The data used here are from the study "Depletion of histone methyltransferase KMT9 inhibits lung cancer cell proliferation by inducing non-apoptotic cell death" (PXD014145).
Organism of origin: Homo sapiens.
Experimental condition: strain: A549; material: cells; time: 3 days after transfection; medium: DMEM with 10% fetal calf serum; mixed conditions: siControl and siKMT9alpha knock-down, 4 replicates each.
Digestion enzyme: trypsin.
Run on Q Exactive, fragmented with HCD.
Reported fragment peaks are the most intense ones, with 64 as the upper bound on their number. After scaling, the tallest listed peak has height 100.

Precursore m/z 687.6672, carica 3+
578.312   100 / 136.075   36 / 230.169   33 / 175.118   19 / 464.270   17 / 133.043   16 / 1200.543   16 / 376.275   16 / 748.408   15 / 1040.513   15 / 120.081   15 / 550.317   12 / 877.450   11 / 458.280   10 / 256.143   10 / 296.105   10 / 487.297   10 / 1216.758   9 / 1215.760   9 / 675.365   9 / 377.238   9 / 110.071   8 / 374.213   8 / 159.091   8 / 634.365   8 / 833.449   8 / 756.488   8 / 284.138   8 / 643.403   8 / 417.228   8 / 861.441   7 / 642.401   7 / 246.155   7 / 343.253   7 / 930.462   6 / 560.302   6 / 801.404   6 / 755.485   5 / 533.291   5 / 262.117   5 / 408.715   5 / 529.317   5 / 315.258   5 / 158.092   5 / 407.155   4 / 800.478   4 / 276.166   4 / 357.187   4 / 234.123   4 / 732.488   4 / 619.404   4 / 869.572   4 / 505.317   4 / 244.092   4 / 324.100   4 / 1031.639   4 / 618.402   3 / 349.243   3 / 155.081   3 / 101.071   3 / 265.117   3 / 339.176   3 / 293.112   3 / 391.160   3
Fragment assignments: 175.118 y1 | 246.155 y2 | 374.213 y3 | 487.297 y4 | 634.365 y5 | 748.408 y6 | 877.450 y7 | 1040.513 y8 | 1200.543 y9 | 377.238 b1 | 464.270 b2 | 578.312 b3 | 675.365 b4 | 861.441 b5 | 158.092 y1-NH3 | 357.187 y3-NH3 | 560.302 b3-H2O | 349.243 a1 | 550.317 a3 | 833.449 a5 | 234.123 internal NF-CO | 244.092 internal EN | 256.143 internal PW-CO | 262.117 internal NF | 265.117 internal YE-CO | 284.138 internal PW | 293.112 internal YE | 296.105 internal C(+57.02)Y-CO | 324.100 internal C(+57.02)Y | 391.160 internal ENF | 407.155 internal YEN | 101.071 imm. Q | 120.081 imm. F | 133.043 imm. C(cam) | 136.075 imm. Y | 159.091 imm. W | 230.169 intact tag
Peptide call: (+229.16)-FSNPWC(+57.02)YENFIQAR
Probability correct: 99%
Modifications: a TMT 6/10/11-plex tag on the N-terminus and carbamidomethylation on C6 | Chemical formula: C92[13C]4H134N23[15N]O25S | Monoisotopic mass: 2059.9777 Da | Precursor mass error: +1.0 ppm | Explained intensity: 74% | Bonds covered: 13 of 13 | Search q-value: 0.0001 | Protein's organism: Homo sapiens | Precursor neutral mass: 2059.980 Da | Stretches of unproven order: none
Likely also present: (+229.16)-LDALLLEK(+229.16), 2+, precursor 686.95. Ions: 376.275 y1 | 458.280 b2 | 505.317 y2 | 529.317 b3 | 618.402 y3 | 642.401 b4 | 755.485 b5